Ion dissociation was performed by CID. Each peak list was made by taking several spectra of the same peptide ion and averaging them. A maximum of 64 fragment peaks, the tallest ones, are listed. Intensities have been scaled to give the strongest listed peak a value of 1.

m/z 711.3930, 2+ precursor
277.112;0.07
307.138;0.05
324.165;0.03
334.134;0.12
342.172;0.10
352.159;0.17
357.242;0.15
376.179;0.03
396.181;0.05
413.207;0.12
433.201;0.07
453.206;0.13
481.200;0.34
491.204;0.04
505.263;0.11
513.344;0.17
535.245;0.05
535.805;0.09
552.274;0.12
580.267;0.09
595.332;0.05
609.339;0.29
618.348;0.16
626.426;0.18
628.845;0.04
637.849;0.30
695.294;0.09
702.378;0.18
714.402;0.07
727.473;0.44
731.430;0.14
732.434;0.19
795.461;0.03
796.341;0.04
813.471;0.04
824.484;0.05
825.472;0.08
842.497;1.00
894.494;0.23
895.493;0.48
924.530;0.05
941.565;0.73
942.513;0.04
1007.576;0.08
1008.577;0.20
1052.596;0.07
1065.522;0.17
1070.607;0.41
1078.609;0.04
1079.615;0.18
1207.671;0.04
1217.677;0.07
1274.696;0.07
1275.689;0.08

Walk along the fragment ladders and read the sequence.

The 2+ precursor ion, m/z 711.3930, has neutral mass 1420.771 Da.

y series from the C-terminal end, starting value H2O + H+ (19.018):
y ion 357.242: +338.224 = an unread stretch
y ion 513.344: +156.102 = R
y ion 626.426: +113.082 = L/I
y ion 727.473: +101.047 = T
y ion 842.497: +115.024 = D
y ion 941.565: +99.068 = V
y ion 1070.607: +129.042 = E
y ion 1217.677: +147.070 = F
y ion 1274.696: +57.019 = G
Beyond the last y ion, up to the whole peptide (MH+): 147.08 = F

b series | from N-terminus | start H+ (1.007):
b ion 352.159: +351.152 = an unread stretch
b ion 481.200: +129.041 = E
b ion 580.267: +99.067 = V
b ion 695.294: +115.027 = D
b ion 796.341: +101.047 = T
b ion 1065.522: +269.181 = a gap consistent with L/I + R
From the end of the b ladder to the whole peptide (MH+, less water): 338.25 = an unread stretch

Together the steps give FGFEVDTLR{338.224}, with each open stretch written as its mass. I and L are not distinguished.

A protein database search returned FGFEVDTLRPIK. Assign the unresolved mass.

PIK accounts for the 338.224 gap (calc. 338.232).
The whole peptide comes to 1420.771 Da, against 1420.771 measured.

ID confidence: 99%
Ion assignments: FE internal = 277.112, a3 = 324.165, GFE internal = 334.134, b3 = 352.159, y3 = 357.242, FEV internal = 376.179, GFEV internal = 433.201, a4 = 453.206, b4 = 481.200, FEVD internal = 491.204, y4 = 513.344, y9++ = 535.805, a5 = 552.274, b5 = 580.267, y10++ = 609.339, y5 = 626.426, y11-H2O++ = 628.845, y11++ = 637.849, b6 = 695.294, precursor-H2O++ = 702.378, y6 = 727.473, b7 = 796.341, y7-H2O = 824.484, y7-NH3 = 825.472, y7 = 842.497, y8-NH3 = 924.530, y8 = 941.565, y9-H2O = 1052.596, b9 = 1065.522, y9 = 1070.607, y10 = 1217.677, y11 = 1274.696, y11 13C = 1275.689